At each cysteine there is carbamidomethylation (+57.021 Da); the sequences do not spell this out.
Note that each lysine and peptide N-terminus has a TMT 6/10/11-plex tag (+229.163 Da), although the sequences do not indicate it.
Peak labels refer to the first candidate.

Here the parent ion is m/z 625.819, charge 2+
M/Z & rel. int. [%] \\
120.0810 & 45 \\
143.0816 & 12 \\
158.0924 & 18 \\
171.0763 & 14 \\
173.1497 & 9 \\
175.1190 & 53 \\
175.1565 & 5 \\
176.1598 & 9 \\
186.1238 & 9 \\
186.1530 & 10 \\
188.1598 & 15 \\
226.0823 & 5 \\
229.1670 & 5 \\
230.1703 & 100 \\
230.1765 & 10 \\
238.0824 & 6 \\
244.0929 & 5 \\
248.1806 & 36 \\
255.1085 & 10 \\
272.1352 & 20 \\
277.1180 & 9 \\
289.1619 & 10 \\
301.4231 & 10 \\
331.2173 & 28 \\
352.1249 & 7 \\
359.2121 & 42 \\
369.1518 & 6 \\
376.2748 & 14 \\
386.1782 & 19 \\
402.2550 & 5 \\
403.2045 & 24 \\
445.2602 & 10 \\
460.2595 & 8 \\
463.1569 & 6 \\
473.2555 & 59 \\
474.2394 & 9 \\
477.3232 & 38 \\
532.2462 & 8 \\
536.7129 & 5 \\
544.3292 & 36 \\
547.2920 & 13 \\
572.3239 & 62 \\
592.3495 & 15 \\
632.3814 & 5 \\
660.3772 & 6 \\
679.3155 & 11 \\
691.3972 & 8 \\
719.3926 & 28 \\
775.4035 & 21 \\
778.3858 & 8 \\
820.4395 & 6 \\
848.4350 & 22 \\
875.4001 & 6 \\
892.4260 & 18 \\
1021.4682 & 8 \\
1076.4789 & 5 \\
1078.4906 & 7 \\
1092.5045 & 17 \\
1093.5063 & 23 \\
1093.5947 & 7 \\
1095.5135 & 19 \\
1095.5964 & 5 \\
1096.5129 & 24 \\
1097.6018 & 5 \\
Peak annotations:
| m/z | ion |
|---|---|
| 175.12 | y1 |
| 289.16 | y2 |
| 403.20 | y3 |
| 532.25 | y4 |
| 679.32 | y5 |
| 778.39 | y6 |
| 892.43 | y7 |
| 359.21 | b1 |
| 473.26 | b2 |
| 572.32 | b3 |
| 719.39 | b4 |
| 848.44 | b5 |
| 158.09 | y1-NH3 |
| 272.14 | y2-NH3 |
| 386.18 | y3-NH3 |
| 875.40 | y7-NH3 |
| 331.22 | a1 |
| 445.26 | a2 |
| 544.33 | a3 |
| 691.40 | a4 |
| 820.44 | a5 |
| 226.08 | internal EN-H2O |
| 244.09 | internal EN |
| 277.12 | internal FE |
| 120.08 | Imm-F |
| 230.17 | whole tag |
Sequences that fit:
- ENVFENNR, 0.99
Modifications: only the fixed ones
Formula: C50[13C]4H84N15[15N]O18
Calculated mass: 1249.6254 Da
Bond coverage: 7 of 7
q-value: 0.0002
Neutral mass: 1249.623 Da
Order not fixed by the main ion series: none

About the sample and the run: Sample species: Mus musculus. Sample details: run type: fraction series; material: hippocampus; time: 12 months of age; extract: RIPA-insoluble fraction (8 M urea, 2% SDS); tmt mix: wild type and N40K transgenic; fraction: 28. The proteins had been digested by trypsin. Tandem mass spectra were obtained on Q Exactive HF by means of HCD fragmentation.